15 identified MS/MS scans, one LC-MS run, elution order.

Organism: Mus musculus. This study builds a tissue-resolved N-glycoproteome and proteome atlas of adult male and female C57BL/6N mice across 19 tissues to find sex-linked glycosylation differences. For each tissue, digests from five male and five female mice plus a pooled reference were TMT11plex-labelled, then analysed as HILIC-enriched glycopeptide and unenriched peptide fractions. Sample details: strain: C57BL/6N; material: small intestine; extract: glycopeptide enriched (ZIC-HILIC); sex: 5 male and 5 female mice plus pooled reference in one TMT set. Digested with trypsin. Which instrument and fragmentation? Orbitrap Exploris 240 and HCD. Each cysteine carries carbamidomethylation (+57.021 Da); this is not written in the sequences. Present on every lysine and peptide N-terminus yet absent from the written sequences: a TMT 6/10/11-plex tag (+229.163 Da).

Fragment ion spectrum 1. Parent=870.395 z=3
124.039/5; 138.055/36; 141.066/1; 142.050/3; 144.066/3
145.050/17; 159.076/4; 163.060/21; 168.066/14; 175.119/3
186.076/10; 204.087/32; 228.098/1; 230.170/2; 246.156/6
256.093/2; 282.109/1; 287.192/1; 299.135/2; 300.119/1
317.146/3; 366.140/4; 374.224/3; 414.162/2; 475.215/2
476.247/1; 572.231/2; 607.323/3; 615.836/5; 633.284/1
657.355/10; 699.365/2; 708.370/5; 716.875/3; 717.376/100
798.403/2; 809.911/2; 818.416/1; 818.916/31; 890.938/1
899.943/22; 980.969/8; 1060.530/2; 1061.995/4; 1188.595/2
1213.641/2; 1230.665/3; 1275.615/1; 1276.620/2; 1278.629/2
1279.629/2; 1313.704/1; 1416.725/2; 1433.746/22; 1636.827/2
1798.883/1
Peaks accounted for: ox HexNAc fragment (138.055), ox HexNAc fragment (144.066), ox HexNAc-2H2O (168.066), y1 (175.119), ox HexNAc-H2O (186.076), ox HexNAc (204.087), whole tag (230.170), y2 (246.156), b1 (287.192), ox HexHexNAc (366.140), b2 (374.224), y4 (476.247), Y0++ (615.836), Y1++ (717.376), Y2++ (818.916), Y3++ (899.943), Y4++ (980.969), Y5++ (1061.995), Y0 (1230.665), Y1 (1433.746), Y2 (1636.827), Y3 (1798.883)
ID: GSPANVTEAR plus an N-glycan near 1379 Da; its composition is open
Reliability: fairly high
Also possible: n/a
Neutral mass: 2608.163 Da

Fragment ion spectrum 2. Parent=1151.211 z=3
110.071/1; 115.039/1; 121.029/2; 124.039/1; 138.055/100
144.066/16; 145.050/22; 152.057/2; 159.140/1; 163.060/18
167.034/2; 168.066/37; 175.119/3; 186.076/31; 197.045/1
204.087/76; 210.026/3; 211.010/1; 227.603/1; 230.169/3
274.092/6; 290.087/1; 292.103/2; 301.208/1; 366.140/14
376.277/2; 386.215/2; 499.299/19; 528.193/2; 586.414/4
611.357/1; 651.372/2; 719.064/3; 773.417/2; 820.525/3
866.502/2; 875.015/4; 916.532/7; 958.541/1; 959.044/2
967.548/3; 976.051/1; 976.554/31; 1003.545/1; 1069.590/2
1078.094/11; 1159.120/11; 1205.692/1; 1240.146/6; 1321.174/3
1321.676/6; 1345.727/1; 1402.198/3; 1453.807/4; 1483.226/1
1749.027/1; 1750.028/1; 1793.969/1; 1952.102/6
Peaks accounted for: ox HexNAc fragment (138.055), ox HexNAc fragment (144.066), ox HexNAc-2H2O (168.066), y1 (175.119), ox HexNAc-H2O (186.076), ox HexNAc (204.087), whole tag (230.169), ox HexHexNAc (366.140), y3 (386.215), y4 (499.299), ox Hex2HexNAc (528.193), Y1+++ (651.372), Y2+++ (719.064), Y0++ (875.015), Y1++ (976.554), Y2++ (1078.094), Y3++ (1159.120), y8 (1205.692), Y4++ (1240.146), Y5++ (1321.174), Y5++ isotope (1321.676), Y0 (1749.027), Y0 isotope (1750.028), Y1 (1952.102)
ID: TNVSKFDLPNR, glycosylated (about 1703 Da of glycan, composition uncertain)
Reliability: fairly high
Also possible: n/a
Neutral mass: 3450.611 Da

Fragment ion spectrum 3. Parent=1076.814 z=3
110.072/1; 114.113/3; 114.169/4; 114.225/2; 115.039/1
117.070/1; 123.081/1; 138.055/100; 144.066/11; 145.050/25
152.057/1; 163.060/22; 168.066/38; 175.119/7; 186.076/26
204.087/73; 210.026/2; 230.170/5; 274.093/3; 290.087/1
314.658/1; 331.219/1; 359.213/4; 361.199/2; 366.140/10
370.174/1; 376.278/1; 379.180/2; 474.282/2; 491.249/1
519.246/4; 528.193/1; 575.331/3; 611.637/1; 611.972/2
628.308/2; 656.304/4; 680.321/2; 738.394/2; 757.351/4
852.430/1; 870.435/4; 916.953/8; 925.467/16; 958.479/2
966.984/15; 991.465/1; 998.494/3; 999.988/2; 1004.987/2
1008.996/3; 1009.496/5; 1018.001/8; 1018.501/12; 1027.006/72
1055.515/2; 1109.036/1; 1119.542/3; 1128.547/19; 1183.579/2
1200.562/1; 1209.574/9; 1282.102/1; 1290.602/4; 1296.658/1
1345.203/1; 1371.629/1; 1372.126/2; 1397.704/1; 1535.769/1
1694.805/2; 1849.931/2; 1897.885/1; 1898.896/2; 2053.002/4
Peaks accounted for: H immonium (110.072), ox HexNAc fragment (138.055), ox HexNAc fragment (144.066), ox HexNAc-2H2O (168.066), y1 (175.119), ox HexNAc-H2O (186.076), ox HexNAc (204.087), whole tag (230.170), a1 (331.219), b1 (359.213), y2 (361.199), ox HexHexNAc (366.140), b4-H2O++ (370.174), b4++ (379.180), y3 (474.282), a2 (491.249), b2 (519.246), ox Hex2HexNAc (528.193), y4 (575.331), a3 (628.308), b3 (656.304), b9-NH3++ (680.321), y5 (738.394), b4 (757.351), y6 (852.430), b5 (870.435), Y0++ (925.467), b6 (998.494), Y1++ (1027.006), Y2++ (1128.547), Y3++ (1209.574), Y4++ (1290.602), Y5++ (1371.629), Y5++ isotope (1372.126), Y0 (1849.931), Y1 (2053.002)
ID: ECHTIQNYTLWR plus an N-glycan near 1379 Da; its composition is open
Reliability: fairly high
Also possible: n/a
Neutral mass: 3227.420 Da

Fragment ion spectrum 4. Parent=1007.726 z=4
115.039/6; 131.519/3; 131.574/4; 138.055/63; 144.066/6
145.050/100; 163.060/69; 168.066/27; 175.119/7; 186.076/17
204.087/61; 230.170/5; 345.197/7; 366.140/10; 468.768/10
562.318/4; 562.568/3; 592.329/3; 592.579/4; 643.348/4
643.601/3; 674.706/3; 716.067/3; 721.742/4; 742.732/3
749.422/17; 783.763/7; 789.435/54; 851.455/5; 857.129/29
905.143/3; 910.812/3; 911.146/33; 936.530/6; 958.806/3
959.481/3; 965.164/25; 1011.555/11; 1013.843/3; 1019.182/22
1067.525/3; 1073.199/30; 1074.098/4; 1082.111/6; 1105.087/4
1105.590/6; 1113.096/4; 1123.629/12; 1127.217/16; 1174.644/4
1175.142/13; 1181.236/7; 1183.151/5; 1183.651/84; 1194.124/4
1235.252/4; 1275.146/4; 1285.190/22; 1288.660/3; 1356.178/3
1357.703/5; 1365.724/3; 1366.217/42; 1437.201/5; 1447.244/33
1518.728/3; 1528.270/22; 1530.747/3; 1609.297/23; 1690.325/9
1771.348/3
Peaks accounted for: ox HexNAc fragment (138.055), ox HexNAc fragment (144.066), ox HexNAc-2H2O (168.066), y1 (175.119), ox HexNAc-H2O (186.076), ox HexNAc (204.087), whole tag (230.170), b1 (345.197), ox HexHexNAc (366.140), y5++ (468.768), Y1++++ (592.329), Y1++++ isotope (592.579), Y0+++ (721.742), Y1+++ (789.435), Y2+++ (857.129), Y3+++ (911.146), y5 (936.530), Y4+++ (965.164), Y5+++ (1019.182), Y0++ (1082.111), Y1++ (1183.651), Y2++ (1285.190), Y3++ (1366.217), Y4++ (1447.244), Y5++ (1528.270)
ID: DIGRNVTIECPFKR plus an N-glycan near 1865 Da; its composition is open
Reliability: fairly high
Also possible: n/a
Neutral mass: 4026.875 Da

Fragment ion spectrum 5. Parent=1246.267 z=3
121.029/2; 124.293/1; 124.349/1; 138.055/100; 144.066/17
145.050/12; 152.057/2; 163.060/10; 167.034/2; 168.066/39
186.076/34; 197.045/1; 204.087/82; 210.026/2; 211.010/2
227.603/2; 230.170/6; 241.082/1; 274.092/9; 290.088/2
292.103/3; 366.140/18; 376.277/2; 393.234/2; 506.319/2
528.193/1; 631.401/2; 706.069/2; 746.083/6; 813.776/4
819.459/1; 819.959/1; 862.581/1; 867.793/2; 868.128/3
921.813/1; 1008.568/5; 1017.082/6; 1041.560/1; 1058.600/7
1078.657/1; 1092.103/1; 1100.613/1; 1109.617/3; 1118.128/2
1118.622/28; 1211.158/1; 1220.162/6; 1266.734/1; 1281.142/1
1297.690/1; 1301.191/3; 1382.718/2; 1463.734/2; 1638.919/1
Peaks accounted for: ox HexNAc fragment (138.055), ox HexNAc fragment (144.066), ox HexNAc-2H2O (168.066), ox HexNAc-H2O (186.076), ox HexNAc (204.087), whole tag (230.170), ox HexHexNAc (366.140), y1 (376.277), b1 (393.234), b2 (506.319), ox Hex2HexNAc (528.193), Y1+++ (746.083), Y2+++ (813.776), y3 (862.581), Y3+++ (867.793), Y3+++ isotope (868.128), Y4+++ (921.813), Y0++ (1017.082), y5 (1078.657), Y1++ (1118.622), Y2++ (1220.162), y7 (1266.734), Y3++ (1301.191)
ID: YLNFSTSEKEK, glycosylated (about 1703 Da of glycan, composition uncertain), taking the precursor as the M+1 isotope peak
Reliability: fairly high
Also possible: n/a
Neutral mass: 3735.779 Da

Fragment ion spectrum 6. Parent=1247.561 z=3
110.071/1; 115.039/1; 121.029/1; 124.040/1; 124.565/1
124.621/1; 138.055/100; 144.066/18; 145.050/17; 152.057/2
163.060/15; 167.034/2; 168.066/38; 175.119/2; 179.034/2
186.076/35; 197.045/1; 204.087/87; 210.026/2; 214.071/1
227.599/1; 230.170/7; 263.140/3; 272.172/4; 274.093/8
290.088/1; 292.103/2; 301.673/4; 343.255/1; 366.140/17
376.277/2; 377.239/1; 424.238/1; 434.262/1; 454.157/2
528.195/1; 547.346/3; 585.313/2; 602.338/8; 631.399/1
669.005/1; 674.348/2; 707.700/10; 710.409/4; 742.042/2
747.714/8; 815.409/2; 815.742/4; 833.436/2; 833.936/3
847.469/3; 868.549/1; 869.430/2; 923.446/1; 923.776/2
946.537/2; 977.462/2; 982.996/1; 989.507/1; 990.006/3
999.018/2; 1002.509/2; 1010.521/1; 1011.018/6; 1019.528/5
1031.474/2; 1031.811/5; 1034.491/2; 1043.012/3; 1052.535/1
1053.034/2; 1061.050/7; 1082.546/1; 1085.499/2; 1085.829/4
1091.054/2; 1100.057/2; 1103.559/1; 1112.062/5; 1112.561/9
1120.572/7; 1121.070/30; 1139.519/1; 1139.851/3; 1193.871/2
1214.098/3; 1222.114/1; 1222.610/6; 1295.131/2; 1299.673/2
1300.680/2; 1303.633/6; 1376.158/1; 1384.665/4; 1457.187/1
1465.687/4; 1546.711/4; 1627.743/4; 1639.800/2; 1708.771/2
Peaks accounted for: H immonium (110.071), ox HexNAc fragment (138.055), ox HexNAc fragment (144.066), ox HexNAc-2H2O (168.066), y1 (175.119), ox HexNAc-H2O (186.076), ox HexNAc (204.087), whole tag (230.170), y2 (272.172), y5++ (301.673), ox HexHexNAc (366.140), b1 (377.239), b5++ (424.238), b2 (434.262), ox Hex2HexNAc (528.195), b3 (547.346), y5-NH3 (585.313), y5 (602.338), b4 (710.409), Y1+++ (747.714), Y2+++ (815.409), Y2+++ isotope (815.742), b5 (847.469), Y3+++ (869.430), Y4+++ (923.446), Y4+++ isotope (923.776), b6 (946.537), Y5+++ (977.462), Y0++ (1019.528), Y1++ (1121.070), Y2++ (1222.610), Y3++ (1303.633), Y4++ (1384.665), Y5++ (1465.687)
ID: FGLYHVNFNDSSRPR carrying about 1703 Da of N-glycan of unsettled composition
Reliability: fairly high
Also possible: n/a
Neutral mass: 3739.661 Da

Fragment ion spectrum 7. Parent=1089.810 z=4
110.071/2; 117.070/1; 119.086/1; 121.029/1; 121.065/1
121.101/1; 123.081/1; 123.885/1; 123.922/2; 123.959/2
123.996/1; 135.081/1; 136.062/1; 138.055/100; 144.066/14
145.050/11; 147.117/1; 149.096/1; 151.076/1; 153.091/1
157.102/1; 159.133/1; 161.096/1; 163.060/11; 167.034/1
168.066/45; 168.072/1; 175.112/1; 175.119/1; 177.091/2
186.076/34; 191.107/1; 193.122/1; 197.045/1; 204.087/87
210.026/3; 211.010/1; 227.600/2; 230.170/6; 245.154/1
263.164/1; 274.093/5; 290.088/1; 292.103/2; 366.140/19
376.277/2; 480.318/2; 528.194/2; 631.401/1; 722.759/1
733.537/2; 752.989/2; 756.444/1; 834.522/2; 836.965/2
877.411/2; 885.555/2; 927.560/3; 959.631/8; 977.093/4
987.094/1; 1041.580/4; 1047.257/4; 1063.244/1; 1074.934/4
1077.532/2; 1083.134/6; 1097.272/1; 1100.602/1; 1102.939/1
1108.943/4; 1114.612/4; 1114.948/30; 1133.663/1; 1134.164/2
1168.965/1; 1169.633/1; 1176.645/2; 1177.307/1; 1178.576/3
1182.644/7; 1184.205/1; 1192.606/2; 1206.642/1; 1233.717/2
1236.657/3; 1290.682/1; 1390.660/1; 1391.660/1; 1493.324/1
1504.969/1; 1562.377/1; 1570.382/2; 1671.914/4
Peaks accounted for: ox HexNAc fragment (138.055), ox HexNAc fragment (144.066), ox HexNAc-2H2O (168.066), ox HexNAc-H2O (186.076), ox HexNAc (204.087), whole tag (230.170), ox HexHexNAc (366.140), y1 (376.277), y4++ (480.318), ox Hex2HexNAc (528.194), y2 (733.537), y7++ (752.989), y8++ (834.522), y9++ (927.560), y4 (959.631), y10++ (977.093), Y0+++ (1047.257), y12++ (1083.134), Y1+++ (1114.948), y13++ (1133.663), y13++ isotope (1134.164), Y2+++ (1182.644), y15++ (1233.717), Y3+++ (1236.657), Y4+++ (1290.682), y7 (1504.969), Y0++ (1570.382), Y1++ (1671.914)
ID: SQNDTVTPDVWYTSKPEKK with an N-glycan of about 1216 Da, composition not settled
Reliability: fairly high
Also possible: n/a
Neutral mass: 4355.211 Da

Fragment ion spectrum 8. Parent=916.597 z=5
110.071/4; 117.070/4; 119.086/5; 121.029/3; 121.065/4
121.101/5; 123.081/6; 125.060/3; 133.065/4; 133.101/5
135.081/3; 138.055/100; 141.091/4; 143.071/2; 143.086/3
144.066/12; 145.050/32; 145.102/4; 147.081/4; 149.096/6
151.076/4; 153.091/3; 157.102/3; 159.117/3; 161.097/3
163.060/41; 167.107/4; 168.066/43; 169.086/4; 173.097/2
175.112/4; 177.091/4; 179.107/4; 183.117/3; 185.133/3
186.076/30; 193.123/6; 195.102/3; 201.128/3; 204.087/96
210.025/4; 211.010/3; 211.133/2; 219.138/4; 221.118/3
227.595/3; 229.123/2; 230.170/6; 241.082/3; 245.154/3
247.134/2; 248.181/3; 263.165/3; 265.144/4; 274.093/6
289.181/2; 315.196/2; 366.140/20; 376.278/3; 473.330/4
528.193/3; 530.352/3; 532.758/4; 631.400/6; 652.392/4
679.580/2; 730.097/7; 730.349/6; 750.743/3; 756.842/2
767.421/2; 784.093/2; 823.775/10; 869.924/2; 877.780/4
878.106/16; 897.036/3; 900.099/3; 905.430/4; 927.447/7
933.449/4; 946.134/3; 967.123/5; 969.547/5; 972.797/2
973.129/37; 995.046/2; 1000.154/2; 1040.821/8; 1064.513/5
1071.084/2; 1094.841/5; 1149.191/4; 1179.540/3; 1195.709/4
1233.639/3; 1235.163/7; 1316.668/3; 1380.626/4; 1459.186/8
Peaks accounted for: H immonium (110.071), ox HexNAc fragment (138.055), ox HexNAc fragment (144.066), ox HexNAc-2H2O (168.066), ox HexNAc-H2O (186.076), ox HexNAc (204.087), whole tag (230.170), ox HexHexNAc (366.140), y1 (376.278), ox Hex2HexNAc (528.193), y6++ (532.758), y3 (652.392), Y1++++ (730.097), Y1++++ isotope (730.349), y4 (767.421), Y0+++ (905.430), y5 (927.447), Y1+++ (973.129), Y2+++ (1040.821), y6 (1064.513), Y3+++ (1094.841), y7 (1179.540), Y1++ (1459.186)
ID: MYNCTATHTLLDHCDFEK with an N-glycan of about 1865 Da, composition not settled
Reliability: fairly high
Also possible: n/a
Neutral mass: 4577.949 Da

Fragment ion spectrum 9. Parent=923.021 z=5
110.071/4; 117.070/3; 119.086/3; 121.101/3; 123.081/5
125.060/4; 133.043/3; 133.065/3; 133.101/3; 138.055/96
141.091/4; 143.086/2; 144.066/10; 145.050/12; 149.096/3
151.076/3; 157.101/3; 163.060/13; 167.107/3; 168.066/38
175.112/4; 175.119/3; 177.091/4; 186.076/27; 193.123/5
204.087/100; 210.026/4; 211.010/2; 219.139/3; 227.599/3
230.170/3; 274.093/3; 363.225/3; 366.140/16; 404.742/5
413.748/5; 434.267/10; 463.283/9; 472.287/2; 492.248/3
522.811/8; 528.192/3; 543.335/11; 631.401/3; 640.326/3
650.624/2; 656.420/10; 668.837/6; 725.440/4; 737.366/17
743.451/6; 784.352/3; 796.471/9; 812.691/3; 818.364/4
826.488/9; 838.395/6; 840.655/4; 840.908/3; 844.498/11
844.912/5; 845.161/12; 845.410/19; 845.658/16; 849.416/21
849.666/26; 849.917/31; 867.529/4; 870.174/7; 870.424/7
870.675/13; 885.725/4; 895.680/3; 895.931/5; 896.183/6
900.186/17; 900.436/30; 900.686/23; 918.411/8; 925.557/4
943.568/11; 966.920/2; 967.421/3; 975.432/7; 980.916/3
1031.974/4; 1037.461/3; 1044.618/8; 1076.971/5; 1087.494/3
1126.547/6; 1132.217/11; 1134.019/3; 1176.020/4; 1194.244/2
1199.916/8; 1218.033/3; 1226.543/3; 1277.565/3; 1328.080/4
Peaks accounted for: H immonium (110.071), C(cam) immonium (133.043), ox HexNAc fragment (138.055), ox HexNAc fragment (144.066), ox HexNAc-2H2O (168.066), y1 (175.119), ox HexNAc-H2O (186.076), ox HexNAc (204.087), whole tag (230.170), ox HexHexNAc (366.140), y5++ (434.267), ox Hex2HexNAc (528.192), b3 (543.335), y8++ (640.326), y14+++ (650.624), b4 (656.420), y9++ (668.837), b5-H2O (725.440), y10++ (737.366), b5 (743.451), y17+++ (784.352), b6-H2O (826.488), y12++ (838.395), b6 (844.498), Y0++++ (849.416), Y0++++ isotope (849.666), Y0++++ 2nd isotope (849.917), y5 (867.529), Y1++++ (900.186), Y1++++ isotope (900.436), Y1++++ 2nd isotope (900.686), y13++ (918.411), b7-H2O (925.557), b7 (943.568), y14-NH3++ (966.920), y14-NH3++ isotope (967.421), y14++ (975.432), y15++ (1031.974), b8 (1044.618), y16-NH3++ (1087.494), Y0+++ (1132.217), y17++ (1176.020), Y1+++ (1199.916), y18-NH3++ (1218.033), y18++ (1226.543)
ID: ALEISTVTCQLN[Glycan:HexNAc2Hex5]CSDHGHCDSFTKR
Reliability: fairly high
Also possible: n/a
Mods: an N-glycan of composition HexNAc2Hex5 on N12
Formula: C181[13C]8H306N42[15N]2O82S3
Neutral mass: 4610.069 Da

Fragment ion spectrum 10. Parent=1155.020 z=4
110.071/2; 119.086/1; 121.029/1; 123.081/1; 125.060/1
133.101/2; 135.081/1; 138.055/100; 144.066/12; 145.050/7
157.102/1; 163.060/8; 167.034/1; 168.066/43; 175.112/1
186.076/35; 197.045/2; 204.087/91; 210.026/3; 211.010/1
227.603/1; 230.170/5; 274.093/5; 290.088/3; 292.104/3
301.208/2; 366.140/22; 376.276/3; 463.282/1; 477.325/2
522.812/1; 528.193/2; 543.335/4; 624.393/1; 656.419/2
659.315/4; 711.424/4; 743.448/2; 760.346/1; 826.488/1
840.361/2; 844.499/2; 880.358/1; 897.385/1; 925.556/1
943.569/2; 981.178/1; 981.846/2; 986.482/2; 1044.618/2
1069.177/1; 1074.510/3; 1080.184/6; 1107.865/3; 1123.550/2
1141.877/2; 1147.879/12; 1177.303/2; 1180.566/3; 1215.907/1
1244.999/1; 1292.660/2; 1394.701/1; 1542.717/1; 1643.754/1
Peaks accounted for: H immonium (110.071), ox HexNAc fragment (138.055), ox HexNAc fragment (144.066), ox HexNAc-2H2O (168.066), ox HexNAc-H2O (186.076), ox HexNAc (204.087), whole tag (230.170), b1 (301.208), ox HexHexNAc (366.140), y1 (376.276), y2 (477.325), ox Hex2HexNAc (528.193), b3 (543.335), y3 (624.393), b4 (656.419), y9++ (659.315), y4 (711.424), b5 (743.448), y11++ (760.346), b6-H2O (826.488), y12++ (840.361), b6 (844.499), y13++ (897.385), b7-H2O (925.556), b7 (943.569), y6 (986.482), b8 (1044.618), Y0+++ (1080.184), y7 (1123.550), Y1+++ (1147.879), y8 (1180.566)
ID: ALEISTVTCQLNCSDHGHCDSFTK, glycosylated (about 1379 Da of glycan, composition uncertain)
Reliability: fairly high
Also possible: n/a
Neutral mass: 4616.051 Da

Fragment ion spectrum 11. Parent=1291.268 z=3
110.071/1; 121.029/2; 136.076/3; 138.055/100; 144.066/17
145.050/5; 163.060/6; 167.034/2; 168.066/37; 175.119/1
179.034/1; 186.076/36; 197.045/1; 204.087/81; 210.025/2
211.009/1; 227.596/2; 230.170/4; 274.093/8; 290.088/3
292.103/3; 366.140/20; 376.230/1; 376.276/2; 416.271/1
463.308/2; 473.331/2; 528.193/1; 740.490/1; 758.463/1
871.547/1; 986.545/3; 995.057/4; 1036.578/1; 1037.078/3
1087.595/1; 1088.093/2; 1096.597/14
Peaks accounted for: Y immonium (136.076), ox HexNAc fragment (138.055), ox HexNAc fragment (144.066), ox HexNAc-2H2O (168.066), ox HexNAc-H2O (186.076), ox HexNAc (204.087), whole tag (230.170), ox NeuAc-H2O (274.093), ox NeuAc (292.103), ox HexHexNAc (366.140), y1 (376.276), b2 (416.271), y2 (463.308), ox Hex2HexNAc (528.193), b6 (758.463), b7 (871.547), Y0++ (995.057), Y1++ (1096.597)
ID: VSLGTALSYYNQSK with an N-glycan of about 1882 Da, composition not settled, taking the precursor as the M+1 isotope peak
Reliability: fairly high
Also possible: n/a
Neutral mass: 3870.782 Da

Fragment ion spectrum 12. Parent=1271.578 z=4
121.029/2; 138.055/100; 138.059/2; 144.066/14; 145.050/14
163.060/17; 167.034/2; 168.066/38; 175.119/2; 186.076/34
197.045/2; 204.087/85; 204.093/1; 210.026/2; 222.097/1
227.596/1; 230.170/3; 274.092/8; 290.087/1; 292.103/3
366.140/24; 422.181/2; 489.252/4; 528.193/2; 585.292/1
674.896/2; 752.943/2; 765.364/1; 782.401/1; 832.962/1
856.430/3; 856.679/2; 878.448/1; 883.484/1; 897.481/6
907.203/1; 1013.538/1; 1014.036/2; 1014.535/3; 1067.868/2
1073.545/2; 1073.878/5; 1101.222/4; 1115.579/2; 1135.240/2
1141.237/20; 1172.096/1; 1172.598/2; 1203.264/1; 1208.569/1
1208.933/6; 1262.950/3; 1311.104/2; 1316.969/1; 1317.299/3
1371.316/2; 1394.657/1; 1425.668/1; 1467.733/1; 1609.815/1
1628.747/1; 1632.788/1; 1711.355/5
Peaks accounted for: ox HexNAc fragment (138.055), ox HexNAc fragment (144.066), ox HexNAc-2H2O (168.066), y1 (175.119), ox HexNAc-H2O (186.076), ox HexNAc (204.087), whole tag (230.170), ox HexHexNAc (366.140), y3 (422.181), b3 (489.252), ox Hex2HexNAc (528.193), b8++ (674.896), b10++ (752.943), b5 (765.364), b11++ (832.962), b6 (878.448), b12++ (897.481), b14++ (1014.535), Y0+++ (1073.545), Y0+++ isotope (1073.878), Y1+++ (1141.237), b16++ (1172.096), b16++ isotope (1172.598), Y2+++ (1208.933), Y3+++ (1262.950), Y4+++ (1316.969), Y4+++ isotope (1317.299), y11 (1425.668), Y0++ (1609.815), Y1++ (1711.355)
ID: SGDFELIKGVCEPHWEVQNISCR plus an N-glycan near 1865 Da; its composition is open
Reliability: fairly high
Also possible: n/a
Neutral mass: 5082.283 Da

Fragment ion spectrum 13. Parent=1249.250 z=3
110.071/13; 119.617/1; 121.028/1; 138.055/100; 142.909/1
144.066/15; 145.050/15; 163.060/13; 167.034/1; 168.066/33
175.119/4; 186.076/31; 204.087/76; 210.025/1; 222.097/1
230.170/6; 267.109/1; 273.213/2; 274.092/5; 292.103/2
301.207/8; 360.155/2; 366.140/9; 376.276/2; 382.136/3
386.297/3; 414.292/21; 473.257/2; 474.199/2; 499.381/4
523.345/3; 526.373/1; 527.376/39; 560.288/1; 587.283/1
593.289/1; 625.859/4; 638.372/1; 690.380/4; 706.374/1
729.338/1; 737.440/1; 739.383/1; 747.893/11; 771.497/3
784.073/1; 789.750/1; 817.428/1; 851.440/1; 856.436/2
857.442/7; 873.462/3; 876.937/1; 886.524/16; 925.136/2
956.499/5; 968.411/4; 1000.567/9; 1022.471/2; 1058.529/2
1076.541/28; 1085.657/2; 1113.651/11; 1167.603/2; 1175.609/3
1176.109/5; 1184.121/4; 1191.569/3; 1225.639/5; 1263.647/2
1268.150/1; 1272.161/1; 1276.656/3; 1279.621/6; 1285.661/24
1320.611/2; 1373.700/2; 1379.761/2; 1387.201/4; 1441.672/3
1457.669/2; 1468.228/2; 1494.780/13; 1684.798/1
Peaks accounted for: H immonium (110.071), ox HexNAc fragment (138.055), ox HexNAc fragment (144.066), ox HexNAc-2H2O (168.066), y1 (175.119), ox HexNAc-H2O (186.076), ox HexNAc (204.087), whole tag (230.170), int HE (267.109), a1 (273.213), b1 (301.207), int PFD (360.155), ox HexHexNAc (366.140), int HED (382.136), a2 (386.297), b2 (414.292), int PFDN (474.199), a3 (499.381), b3 (527.376), int PFDNL (587.283), b9++ (625.859), b10++ (690.380), b11-NH3++ (739.383), b11++ (747.893), b5 (771.497), Y0+++ (789.750), y7-NH3 (856.436), Y1+++ (857.442), y7 (873.462), b6 (886.524), Y2+++ (925.136), b7 (1000.567), a8 (1085.657), b8 (1113.651), Y0++ (1184.121), Y1++ (1285.661), b10 (1379.761), Y2++ (1387.201), Y3++ (1468.228), b11 (1494.780)
ID: ALLPFDNLHEDPCLLTNR, glycosylated (about 1379 Da of glycan, composition uncertain)
Reliability: fairly high
Also possible: n/a
Neutral mass: 3744.728 Da

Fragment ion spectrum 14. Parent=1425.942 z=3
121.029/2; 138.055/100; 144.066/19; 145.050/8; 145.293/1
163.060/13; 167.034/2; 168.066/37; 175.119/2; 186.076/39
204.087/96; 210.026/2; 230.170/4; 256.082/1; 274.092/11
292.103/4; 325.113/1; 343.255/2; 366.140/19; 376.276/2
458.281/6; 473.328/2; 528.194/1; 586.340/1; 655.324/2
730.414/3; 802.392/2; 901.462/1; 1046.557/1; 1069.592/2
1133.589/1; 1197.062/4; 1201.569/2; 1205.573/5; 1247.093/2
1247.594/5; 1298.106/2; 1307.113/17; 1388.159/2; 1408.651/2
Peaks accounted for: ox HexNAc fragment (138.055), ox HexNAc fragment (144.066), ox HexNAc-2H2O (168.066), y1 (175.119), ox HexNAc-H2O (186.076), ox HexNAc (204.087), whole tag (230.170), b1 (343.255), ox HexHexNAc (366.140), b2 (458.281), ox Hex2HexNAc (528.194), b3 (586.340), y5 (655.324), y6 (802.392), y7 (901.462), y10 (1201.569), Y0++ (1205.573), Y1++ (1307.113), Y2++ (1408.651)
ID: LDQCNTTFGNEVFSVMYR with an N-glycan of about 1865 Da, composition not settled, taking the precursor as the M+1 isotope peak
Reliability: fairly high
Also possible: n/a
Neutral mass: 4274.804 Da

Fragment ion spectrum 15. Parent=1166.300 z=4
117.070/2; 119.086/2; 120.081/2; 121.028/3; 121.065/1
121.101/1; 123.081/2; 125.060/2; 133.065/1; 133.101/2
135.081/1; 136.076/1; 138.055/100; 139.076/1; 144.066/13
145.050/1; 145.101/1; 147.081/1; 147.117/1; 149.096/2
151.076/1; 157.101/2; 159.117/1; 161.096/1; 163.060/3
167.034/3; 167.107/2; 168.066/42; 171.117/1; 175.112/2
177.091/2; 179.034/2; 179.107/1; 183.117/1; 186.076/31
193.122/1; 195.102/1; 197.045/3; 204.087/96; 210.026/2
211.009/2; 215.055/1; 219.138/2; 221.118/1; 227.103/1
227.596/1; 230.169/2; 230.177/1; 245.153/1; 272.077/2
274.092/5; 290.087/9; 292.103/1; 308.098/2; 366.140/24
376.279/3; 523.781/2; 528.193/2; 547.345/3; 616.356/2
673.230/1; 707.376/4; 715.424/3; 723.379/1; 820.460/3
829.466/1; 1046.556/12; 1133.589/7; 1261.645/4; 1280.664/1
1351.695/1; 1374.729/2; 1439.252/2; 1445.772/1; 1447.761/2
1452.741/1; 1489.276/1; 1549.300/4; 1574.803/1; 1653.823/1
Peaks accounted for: F immonium (120.081), ox HexNAc fragment (138.055), ox HexNAc fragment (144.066), ox HexNAc-2H2O (168.066), ox HexNAc-H2O (186.076), ox HexNAc (204.087), int PE (227.103), ox NeuGc-H2O (290.087), ox NeuGc (308.098), ox HexHexNAc (366.140), y1 (376.279), y7++ (523.781), ox Hex2HexNAc (528.193), y3 (547.345), b4 (616.356), y4 (707.376), b5 (715.424), y5 (820.460), b6 (829.466), y7 (1046.556), y8 (1133.589), y9 (1261.645), y22-H2O++ (1280.664), y10 (1374.729), y11 (1445.772), Y0++ (1447.761), Y1++ (1549.300), y12 (1574.803)
ID: SLGEVNFTATAEALQSPELCGNK, glycosylated (about 1768 Da of glycan, composition uncertain)
Reliability: fairly high
Also possible: n/a
Neutral mass: 4661.171 Da